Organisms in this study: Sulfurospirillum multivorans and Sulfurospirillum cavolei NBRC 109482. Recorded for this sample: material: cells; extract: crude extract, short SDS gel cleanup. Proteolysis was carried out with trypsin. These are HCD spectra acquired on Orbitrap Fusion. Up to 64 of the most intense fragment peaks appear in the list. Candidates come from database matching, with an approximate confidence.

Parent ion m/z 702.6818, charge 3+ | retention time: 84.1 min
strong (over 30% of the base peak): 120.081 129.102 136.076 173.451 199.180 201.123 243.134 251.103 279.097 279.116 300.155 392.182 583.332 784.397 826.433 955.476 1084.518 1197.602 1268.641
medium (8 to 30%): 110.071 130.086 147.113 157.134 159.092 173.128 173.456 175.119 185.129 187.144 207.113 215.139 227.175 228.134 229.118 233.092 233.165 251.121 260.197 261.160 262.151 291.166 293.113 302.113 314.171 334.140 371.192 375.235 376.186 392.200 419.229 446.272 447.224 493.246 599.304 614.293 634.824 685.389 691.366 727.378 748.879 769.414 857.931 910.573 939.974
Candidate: YDLFADIALEEGWHAISR (secure)
Modified residues: none; Elemental formula: C97H140N24O29; Monoisotopic mass: 2105.0218 Da; Precursor error: +0.8 ppm; Backbone bonds with an ion: 16 of 17; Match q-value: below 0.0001; Protein match: Rubrerythrin (SMUL_1899, A0AA86AMF8); Protein positions: 59-76; Species: Sulfurospirillum multivorans; Neutral mass: 2105.024 Da; Order not shown by the fragments: Y1-D2
Peak identities:
mz,ion
175.119,y1
262.151,y2
375.235,y3
446.272,y4
583.332,y5
769.414,y6
826.433,y7
955.476,y8
1084.518,y9
1197.602,y10
599.304,y10^2
1268.641,y11
634.824,y11^2
691.366,y12^2
748.879,y13^2
784.397,y14^2
857.931,y15^2
279.097,b2
392.182,b3
251.103,a2
157.134,int(IA-CO)
173.128,int(IS-CO)
185.129,int(IA)
201.123,int(IS)
215.139,int(LE-CO)
229.118,int(DL)
233.165,int(LF-CO)
243.134,int(LE)
261.160,int(LF)
300.155,int(ADI)
314.171,int(ALE)
334.140,int(FAD)
371.192,int(ADIA)
376.186,int(DLF)
447.224,int(DLFA)
110.071,imm H
120.081,imm F
136.076,imm Y
159.092,imm W